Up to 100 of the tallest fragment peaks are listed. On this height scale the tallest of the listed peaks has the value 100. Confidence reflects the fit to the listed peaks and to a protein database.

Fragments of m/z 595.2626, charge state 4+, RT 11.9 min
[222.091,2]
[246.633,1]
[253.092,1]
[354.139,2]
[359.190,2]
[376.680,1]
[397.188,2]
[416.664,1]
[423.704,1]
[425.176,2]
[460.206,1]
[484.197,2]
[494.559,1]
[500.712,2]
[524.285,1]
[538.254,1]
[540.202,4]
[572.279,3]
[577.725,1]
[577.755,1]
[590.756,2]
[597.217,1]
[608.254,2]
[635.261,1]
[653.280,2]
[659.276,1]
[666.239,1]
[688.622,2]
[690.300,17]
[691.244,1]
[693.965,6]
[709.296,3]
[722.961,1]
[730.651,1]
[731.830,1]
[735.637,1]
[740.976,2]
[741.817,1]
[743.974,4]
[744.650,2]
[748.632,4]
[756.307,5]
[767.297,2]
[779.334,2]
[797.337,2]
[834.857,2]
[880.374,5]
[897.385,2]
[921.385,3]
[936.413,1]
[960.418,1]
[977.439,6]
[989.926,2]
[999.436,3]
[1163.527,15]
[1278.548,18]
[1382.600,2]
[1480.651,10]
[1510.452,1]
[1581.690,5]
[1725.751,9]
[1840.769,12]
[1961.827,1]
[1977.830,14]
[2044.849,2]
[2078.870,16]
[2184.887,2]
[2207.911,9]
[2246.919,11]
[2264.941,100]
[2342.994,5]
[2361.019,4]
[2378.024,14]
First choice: IGETHDGSTTTDWMEQERER (99%)
Formula: C96H148N30O39S; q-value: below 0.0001; Organism: Akkermansia muciniphila; Observed mass: 2377.021 Da; Residues whose order the peaks leave open: Q16-R20
Ions assigned:
253.09,internal HD
354.14,internal THD
359.19,y5++
423.70,y6++
425.18,internal GETH
538.25,b5+
572.28,y4-NH3+
590.76,prec-H2O++++
608.25,b12++
653.28,b6+
690.30,y10++
731.83,y11-H2O++
779.33,b8-H2O+
797.34,b8+
834.86,y13++
880.37,b9-H2O+
960.42,y7-NH3+
977.44,y7+
999.44,b10+
1163.53,y8+
1278.55,y9+
1480.65,y11+
1581.69,y12+
1725.75,y14+
1840.77,y15+
1977.83,y16+
2078.87,y17+
2207.91,y18+
2246.92,y19-H2O+
2264.94,y19+
2378.02,prec+

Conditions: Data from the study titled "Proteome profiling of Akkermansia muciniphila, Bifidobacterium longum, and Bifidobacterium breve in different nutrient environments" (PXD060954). The biological material was derived from Akkermansia muciniphila ATCC BAA-835. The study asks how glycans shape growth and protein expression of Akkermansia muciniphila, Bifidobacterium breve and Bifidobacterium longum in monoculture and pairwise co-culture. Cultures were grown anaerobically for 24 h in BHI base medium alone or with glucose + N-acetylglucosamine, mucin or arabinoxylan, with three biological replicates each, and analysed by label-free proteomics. Peptides were produced with trypsin as the protease. Instrument | timsTOF Pro.